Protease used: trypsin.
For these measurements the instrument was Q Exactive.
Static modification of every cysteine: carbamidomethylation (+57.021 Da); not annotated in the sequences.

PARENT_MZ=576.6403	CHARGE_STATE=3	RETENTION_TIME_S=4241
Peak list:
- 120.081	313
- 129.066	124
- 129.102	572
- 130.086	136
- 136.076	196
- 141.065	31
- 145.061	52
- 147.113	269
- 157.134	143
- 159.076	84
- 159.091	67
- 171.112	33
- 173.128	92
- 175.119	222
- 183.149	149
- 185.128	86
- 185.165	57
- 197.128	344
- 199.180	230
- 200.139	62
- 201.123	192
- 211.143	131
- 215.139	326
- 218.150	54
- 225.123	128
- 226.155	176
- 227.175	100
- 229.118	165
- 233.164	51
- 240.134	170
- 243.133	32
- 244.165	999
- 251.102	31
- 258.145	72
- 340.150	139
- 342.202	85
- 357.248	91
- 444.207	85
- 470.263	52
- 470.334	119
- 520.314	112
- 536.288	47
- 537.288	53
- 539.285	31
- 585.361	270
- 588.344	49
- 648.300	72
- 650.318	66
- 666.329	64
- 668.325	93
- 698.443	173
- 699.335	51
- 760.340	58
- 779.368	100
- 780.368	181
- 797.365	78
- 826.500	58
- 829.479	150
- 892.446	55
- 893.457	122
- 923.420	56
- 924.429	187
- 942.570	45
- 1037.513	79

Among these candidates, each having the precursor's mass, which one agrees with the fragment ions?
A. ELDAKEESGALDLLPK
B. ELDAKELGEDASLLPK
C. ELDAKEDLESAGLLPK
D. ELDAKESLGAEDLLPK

A
For the b and y ions, the match counts are 8 for A, 5 for B, 5 for C and 6 for D.

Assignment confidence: almost certain, 99%
Fragment assignments: y1-H2O (129.102); y1-NH3 (130.086); y1 (147.113); a2 (215.139); b2-H2O (225.123); y2-H2O (226.155); b2 (243.133); y2 (244.165); b3-H2O (340.150); int(LDL) (342.202); y3 (357.248); int(DAKE) (444.207); y4 (470.334); b5-H2O (539.285); y5 (585.361); b6-H2O (668.325); y6 (698.443); b7-H2O (797.365); y8 (826.500)